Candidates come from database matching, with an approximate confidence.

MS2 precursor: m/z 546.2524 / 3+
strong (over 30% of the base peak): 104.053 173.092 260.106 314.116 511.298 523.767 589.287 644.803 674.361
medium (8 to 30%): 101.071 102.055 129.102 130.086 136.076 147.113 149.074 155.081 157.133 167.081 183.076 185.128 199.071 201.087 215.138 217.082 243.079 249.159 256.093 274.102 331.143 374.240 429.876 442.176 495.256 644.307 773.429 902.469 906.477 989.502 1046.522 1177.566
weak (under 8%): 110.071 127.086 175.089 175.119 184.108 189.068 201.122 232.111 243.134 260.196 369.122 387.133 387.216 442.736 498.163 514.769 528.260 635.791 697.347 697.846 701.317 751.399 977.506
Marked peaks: 147.113 -> y1 | 260.196 -> y2 | 374.240 -> y3 | 511.298 -> y4 | 674.361 -> y5 | 773.429 -> y6 | 387.216 -> y6^2 | 902.469 -> y7 | 989.502 -> y8 | 495.256 -> y8^2 | 1046.522 -> y9 | 523.767 -> y9^2 | 1177.566 -> y10 | 589.287 -> y10^2 | 201.087 -> b2 | 129.102 -> y1-H2O | 130.086 -> y1-NH3 | 442.736 -> y7-H2O^2 | 644.307 -> y11-H2O^2 | 644.803 -> y11-NH3^2 | 183.076 -> b2-H2O | 314.116 -> b3-H2O | 442.176 -> b4-H2O | 102.055 -> a1 | 173.092 -> a2 | 189.068 -> int MG | 199.071 -> int SE-H2O | 217.082 -> int SE | 232.111 -> int MQ-CO | 256.093 -> int GSE-H2O | 260.106 -> int MQ | 274.102 -> int GSE | 331.143 -> int AMQ | 101.071 -> immonium Q | 104.053 -> immonium M | 110.071 -> immonium H | 136.076 -> immonium Y
Best match: EAMQMGSEVYHNLK, secure
Molecular formula: C69H109N19O23S2
Theoretical neutral mass: 1635.7385 Da
Precursor mass error: -1.9 ppm
Matched intensity: 77%
Backbone bonds with an ion: 11 of 13
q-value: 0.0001
Protein match: phosphopyruvate hydratase (AXG93_1783s1050, A0A176VF03)
Position in protein: 364-377
Measured neutral mass: 1635.735 Da

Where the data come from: Sample species: Marchantia polymorpha. Conditions of this sample: run type: fraction series; material: thallus with rhizoids; pooled conditions: Tak-1, Tak-2, Mpfer-1, Mpmri-1; extract: strong cation exchange fractionation; fraction: SCX fraction 6. The proteins were cleaved with trypsin. MS instrument: Q Exactive Plus | fragmentation: HCD.